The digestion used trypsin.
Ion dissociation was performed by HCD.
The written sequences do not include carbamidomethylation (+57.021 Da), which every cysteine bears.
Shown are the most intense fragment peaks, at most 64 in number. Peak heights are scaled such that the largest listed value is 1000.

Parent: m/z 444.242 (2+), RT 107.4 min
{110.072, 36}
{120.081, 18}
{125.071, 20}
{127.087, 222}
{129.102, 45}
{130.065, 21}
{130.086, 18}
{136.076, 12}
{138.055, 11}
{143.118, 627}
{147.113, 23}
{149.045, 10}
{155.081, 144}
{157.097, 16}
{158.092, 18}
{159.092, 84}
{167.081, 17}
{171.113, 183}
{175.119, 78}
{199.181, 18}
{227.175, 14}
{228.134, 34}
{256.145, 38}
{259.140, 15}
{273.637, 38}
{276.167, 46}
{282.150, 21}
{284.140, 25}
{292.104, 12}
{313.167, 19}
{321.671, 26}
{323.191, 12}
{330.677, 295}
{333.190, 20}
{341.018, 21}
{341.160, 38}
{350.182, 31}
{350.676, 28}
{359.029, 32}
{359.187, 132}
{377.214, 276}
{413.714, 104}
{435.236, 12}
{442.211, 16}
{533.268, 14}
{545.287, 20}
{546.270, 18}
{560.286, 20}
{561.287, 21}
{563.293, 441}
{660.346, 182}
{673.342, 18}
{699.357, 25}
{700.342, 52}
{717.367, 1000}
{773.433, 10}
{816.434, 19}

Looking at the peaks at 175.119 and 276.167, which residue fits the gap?
They sit 101.048 apart, and that matches threonine (T) (residue mass 101.048).

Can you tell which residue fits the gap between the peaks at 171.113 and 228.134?
That is a gap of 57.021, so it matches glycine (G) (residue mass 57.021).

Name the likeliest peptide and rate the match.
1. AVGPWTTR (confidence 0.99)

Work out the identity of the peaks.
- 175.119: y1
- 276.167: y2
- 377.214: y3
- 563.293: y4
- 282.150: y4 2+
- 660.346: y5
- 330.677: y5 2+
- 717.367: y6
- 359.187: y6 2+
- 816.434: y7
- 171.113: b2
- 228.134: b3
- 158.092: y1-NH3
- 259.140: y2-NH3
- 545.287: y4-H2O
- 546.270: y4-NH3
- 273.637: y4-NH3 2+
- 321.671: y5-H2O 2+
- 699.357: y6-H2O
- 700.342: y6-NH3
- 350.182: y6-H2O 2+
- 350.676: y6-NH3 2+
- 143.118: a2
- 435.236: p-H2O 2+
- 127.087: int. GP-CO
- 129.102: int. VG-CO
- 155.081: int. GP
- 157.097: int. VG
- 256.145: int. PW-CO
- 284.140: int. PW
- 341.160: int. GPW
- 442.211: int. GPWT
- 159.092: W immonium

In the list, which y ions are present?
y1, y2, y3, y4, y5, y6 and y7.

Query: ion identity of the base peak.
The peak at m/z 717.367 is y6: the last 6 residues (GPWTTR), charge 1+.